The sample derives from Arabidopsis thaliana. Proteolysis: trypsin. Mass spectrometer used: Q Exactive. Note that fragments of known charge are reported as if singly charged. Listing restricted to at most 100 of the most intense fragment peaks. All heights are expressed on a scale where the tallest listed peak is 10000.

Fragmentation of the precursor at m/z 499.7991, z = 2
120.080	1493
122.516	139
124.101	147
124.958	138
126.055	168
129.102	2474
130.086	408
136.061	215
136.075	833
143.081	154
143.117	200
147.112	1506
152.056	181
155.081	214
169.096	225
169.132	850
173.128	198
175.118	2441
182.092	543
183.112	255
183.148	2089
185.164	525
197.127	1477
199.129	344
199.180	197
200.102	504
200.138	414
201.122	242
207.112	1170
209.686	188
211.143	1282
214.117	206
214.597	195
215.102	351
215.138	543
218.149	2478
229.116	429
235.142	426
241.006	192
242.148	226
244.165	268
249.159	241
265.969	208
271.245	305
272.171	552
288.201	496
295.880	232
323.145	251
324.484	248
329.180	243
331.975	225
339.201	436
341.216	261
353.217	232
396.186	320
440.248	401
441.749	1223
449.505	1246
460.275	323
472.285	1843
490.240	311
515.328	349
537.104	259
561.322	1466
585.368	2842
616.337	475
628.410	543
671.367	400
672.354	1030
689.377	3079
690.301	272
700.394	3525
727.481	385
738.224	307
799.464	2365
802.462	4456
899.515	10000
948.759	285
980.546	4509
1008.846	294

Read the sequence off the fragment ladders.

Precursor (2+) at m/z 499.7991: neutral mass 997.584 Da.

Series: y; read from: C-terminus; start: water plus a proton (19.018):
y1 147.112: +128.094 = K
y2 218.149: +71.037 = A
y4 460.275: +242.126 = a gap that may be E + L/I, or K + N (this step gives no order)
y5 561.322: +101.047 = T
y6 689.377: +128.055 = Q
y7 802.462: +113.085 = L/I
y8 899.515: +97.053 = P
From the final y ion to the whole peptide (MH+): 99.08 = V

Reading, N- to C-terminus: VPLQT[242.126]AK (unresolved stretches are given as masses). Mass does not tell L from I, so L stands for either.

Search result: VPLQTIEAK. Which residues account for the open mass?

IE weighs 242.127, for the gap of 242.126.
Its calculated mass is 997.581 Da, and the precursor gives 997.584.

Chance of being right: 99%
Fragment matches:
m/z 899.515: y(8)
m/z 802.462: y(7)
m/z 689.377: y(6)
m/z 218.149: y(2)
m/z 129.102: y(1)-H2O
m/z 147.112: y(1)
m/z 197.127: b(2)
m/z 561.322: y(5)
m/z 441.749: y(8)-NH3++
m/z 672.354: y(6)-NH3
m/z 169.132: a(2)
m/z 339.201: int. PLQ
m/z 200.138: y(2)-H2O
m/z 130.086: y(1)-NH3
m/z 440.248: int. PLQT
m/z 671.367: y(6)-H2O
m/z 460.275: y(4)
m/z 329.180: y(3)-H2O
m/z 201.122: y(2)-NH3